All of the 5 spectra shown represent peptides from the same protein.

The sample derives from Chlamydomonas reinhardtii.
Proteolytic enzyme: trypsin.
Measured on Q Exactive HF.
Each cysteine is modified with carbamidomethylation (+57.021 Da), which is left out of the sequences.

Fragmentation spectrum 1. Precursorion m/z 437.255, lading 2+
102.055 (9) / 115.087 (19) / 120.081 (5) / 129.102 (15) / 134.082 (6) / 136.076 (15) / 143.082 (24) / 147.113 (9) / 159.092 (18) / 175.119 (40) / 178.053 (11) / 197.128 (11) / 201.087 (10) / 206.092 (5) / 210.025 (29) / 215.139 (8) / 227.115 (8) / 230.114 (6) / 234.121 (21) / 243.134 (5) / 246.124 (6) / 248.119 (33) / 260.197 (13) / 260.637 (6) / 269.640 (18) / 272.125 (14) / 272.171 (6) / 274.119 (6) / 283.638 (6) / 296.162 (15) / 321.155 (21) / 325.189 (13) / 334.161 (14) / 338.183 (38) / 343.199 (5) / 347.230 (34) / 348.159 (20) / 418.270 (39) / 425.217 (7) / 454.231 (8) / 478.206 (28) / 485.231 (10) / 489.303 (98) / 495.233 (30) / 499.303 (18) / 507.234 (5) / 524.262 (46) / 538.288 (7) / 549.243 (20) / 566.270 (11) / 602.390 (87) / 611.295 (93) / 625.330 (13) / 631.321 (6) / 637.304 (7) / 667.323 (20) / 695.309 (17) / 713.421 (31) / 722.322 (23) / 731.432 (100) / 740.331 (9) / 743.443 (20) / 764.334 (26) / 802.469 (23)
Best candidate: AAEIAASLK (very strong)
Interpreted peaks: 731.432 (y7) | 489.303 (y5) | 602.390 (y6) | 418.270 (y4) | 347.230 (y3) | 713.421 (y7-H2O) | 143.082 (b2) | 802.469 (y8) | 115.087 (a2) | 129.102 (y1-H2O) | 272.125 (b3) | 260.197 (y2) | 147.113 (y1) | 102.055 (immonium E) | 230.114 (AAS internal) | 343.199 (IAAS internal)

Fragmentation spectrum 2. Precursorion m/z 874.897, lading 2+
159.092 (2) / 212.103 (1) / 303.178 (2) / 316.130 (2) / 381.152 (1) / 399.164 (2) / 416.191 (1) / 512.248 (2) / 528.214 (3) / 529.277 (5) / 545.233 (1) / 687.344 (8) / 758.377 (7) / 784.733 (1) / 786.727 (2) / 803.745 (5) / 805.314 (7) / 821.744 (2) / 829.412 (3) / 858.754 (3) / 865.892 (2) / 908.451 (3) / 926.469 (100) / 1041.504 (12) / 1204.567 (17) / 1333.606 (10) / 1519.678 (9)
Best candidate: QTWEYDPAAGTPEQR (very strong)
Interpreted peaks: 926.469 (y9) | 1204.567 (y11) | 1041.504 (y10) | 1333.606 (y12) | 1519.678 (y13) | 687.344 (y6) | 805.314 (b6-H2O) | 758.377 (y7) | 529.277 (y4) | 829.412 (y8) | 908.451 (y9-H2O) | 528.214 (b4-NH3) | 316.130 (WE internal) | 512.248 (y4-NH3) | 399.164 (b3-NH3) | 159.092 (immonium W) | 303.178 (y2) | 865.892 (p-H2O(2+)) | 212.103 (b2-H2O) | 545.233 (b4) | 416.191 (b3)

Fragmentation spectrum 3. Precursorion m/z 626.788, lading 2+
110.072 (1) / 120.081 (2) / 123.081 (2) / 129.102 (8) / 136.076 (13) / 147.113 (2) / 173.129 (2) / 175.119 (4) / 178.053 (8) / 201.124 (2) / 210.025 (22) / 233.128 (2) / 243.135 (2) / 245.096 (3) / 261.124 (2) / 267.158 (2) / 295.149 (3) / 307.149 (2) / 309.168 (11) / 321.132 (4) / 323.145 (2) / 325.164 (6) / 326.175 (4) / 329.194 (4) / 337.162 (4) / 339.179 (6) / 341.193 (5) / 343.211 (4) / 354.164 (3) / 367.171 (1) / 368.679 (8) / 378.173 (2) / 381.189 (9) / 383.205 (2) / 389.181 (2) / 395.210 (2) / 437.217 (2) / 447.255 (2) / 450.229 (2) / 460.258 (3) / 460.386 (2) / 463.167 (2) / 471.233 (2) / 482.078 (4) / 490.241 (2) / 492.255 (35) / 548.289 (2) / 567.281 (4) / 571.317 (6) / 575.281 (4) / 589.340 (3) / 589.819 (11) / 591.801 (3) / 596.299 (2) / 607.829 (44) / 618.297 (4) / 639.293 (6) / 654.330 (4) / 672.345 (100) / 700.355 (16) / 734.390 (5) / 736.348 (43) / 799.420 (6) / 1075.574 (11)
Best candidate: (-17.03)-QELYPM(+15.99)PYGR (very strong)
Interpreted peaks: 672.345 (y6-CH4SO) | 736.348 (y6) | 492.255 (y4) | 136.076 (immonium Y) | 368.679 (y6(2+)) | 639.293 (y5) | 175.119 (y1) | 326.175 (a3) | 354.164 (b3) | 395.210 (y3) | 378.173 (y3-NH3)

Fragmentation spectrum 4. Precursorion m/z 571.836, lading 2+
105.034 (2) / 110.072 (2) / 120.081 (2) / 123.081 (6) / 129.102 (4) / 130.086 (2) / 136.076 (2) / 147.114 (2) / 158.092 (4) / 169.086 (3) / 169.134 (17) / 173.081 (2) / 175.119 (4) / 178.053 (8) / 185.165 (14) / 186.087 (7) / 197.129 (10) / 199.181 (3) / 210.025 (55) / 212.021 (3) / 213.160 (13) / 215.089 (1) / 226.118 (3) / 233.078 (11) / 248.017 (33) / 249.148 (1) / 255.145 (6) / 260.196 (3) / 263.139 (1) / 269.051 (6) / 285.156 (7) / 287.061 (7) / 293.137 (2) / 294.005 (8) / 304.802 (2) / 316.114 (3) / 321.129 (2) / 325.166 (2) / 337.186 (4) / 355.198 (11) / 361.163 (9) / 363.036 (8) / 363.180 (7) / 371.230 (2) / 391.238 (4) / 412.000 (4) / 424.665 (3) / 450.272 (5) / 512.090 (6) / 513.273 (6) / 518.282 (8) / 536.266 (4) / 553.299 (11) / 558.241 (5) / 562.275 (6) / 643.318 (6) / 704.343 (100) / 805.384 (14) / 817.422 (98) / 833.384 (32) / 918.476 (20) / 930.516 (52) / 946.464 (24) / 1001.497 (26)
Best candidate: LVLLGEEEIK (very strong)
Interpreted peaks: 704.343 (y6) | 817.422 (y7) | 930.516 (y8) | 185.165 (a2) | 213.160 (b2) | 518.282 (y4) | 129.102 (y1-H2O) | 260.196 (y2) | 316.114 (GEE internal) | 371.230 (y3-H2O) | 147.114 (y1) | 130.086 (y1-NH3)

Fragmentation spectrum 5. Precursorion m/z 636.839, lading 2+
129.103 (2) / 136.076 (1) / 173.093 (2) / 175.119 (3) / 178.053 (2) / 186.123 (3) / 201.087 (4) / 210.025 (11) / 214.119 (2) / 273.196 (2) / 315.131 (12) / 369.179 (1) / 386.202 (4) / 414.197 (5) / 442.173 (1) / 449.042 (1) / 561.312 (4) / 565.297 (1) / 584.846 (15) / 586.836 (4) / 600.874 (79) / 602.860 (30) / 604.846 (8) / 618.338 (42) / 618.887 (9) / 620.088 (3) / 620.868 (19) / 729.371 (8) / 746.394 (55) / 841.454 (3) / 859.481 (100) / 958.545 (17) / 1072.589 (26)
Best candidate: AENVLQGSWLR (very strong)
Interpreted peaks: 859.481 (y7) | 746.394 (y6) | 618.338 (y5) | 1072.589 (y9) | 958.545 (y8) | 315.131 (b3) | 729.371 (y6-NH3) | 414.197 (b4) | 201.087 (b2) | 386.202 (a4) | 561.312 (y4) | 186.123 (NV-CO internal) | 175.119 (y1) | 173.093 (a2) | 214.119 (NV internal)

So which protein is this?
Terpene cyclase/mutase family member (CHLRE_01g011100v5, A0A2K3E5J2).

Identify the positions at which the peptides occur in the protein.
QTWEYDPAAGTPEQR (25-39), QELYPMPYGR (289-298), AENVLQGSWLR (331-341), AAEIAASLK (593-601), LVLLGEEEIK (762-771).

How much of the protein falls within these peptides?
The sequence coverage is 55 of 774 residues, equal to 7%.